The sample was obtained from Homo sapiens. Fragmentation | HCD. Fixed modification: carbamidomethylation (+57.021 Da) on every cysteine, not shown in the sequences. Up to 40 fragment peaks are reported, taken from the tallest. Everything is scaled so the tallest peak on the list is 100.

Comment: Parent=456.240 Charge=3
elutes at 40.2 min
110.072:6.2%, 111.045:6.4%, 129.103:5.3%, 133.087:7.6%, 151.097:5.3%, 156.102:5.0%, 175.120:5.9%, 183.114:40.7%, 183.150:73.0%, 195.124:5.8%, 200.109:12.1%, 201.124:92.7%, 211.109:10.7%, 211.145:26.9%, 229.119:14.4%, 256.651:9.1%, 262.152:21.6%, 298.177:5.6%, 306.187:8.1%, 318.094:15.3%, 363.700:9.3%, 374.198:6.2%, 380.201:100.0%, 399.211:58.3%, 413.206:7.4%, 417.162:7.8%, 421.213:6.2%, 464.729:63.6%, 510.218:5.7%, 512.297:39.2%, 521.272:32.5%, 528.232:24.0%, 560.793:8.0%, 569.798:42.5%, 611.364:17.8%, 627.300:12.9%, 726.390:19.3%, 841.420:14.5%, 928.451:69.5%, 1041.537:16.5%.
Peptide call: Q[Deamidated]VPLSDDVIHSR
Confidence in the match: 99%
PTMs: deamidation on Q1; Molecular formula: C58H95N17O21; Monoisotopic mass: 1365.6888 Da; Backbone bonds with an ion: 10 of 11; From protein: Protein FAM200C (FAM200C, Q8IZ13); Protein positions: 138-149; Species: Homo sapiens; Residues the ladder does not order: Q1-V2
Fragment ions: Imm-H at 110.072, y1 at 175.120, int PL-CO at 183.150, y3²⁺ at 200.109, a2 at 201.124, b2-H2O at 211.109, int PL at 211.145, b2 at 229.119, y4²⁺ at 256.651, y2 at 262.152, a3 at 298.177, y5²⁺ at 306.187, int SDD at 318.094, y6²⁺ at 363.700, y10³⁺ at 380.201, y3 at 399.211, int PLSD at 413.206, int SDDV at 417.162, y7²⁺ at 421.213, y8²⁺ at 464.729, y4 at 512.297, y9²⁺ at 521.272, int PLSDD at 528.232, y10-H2O²⁺ at 560.793, y10²⁺ at 569.798, y5 at 611.364, int PLSDDV at 627.300, y6 at 726.390, y7 at 841.420, y8 at 928.451, y9 at 1041.537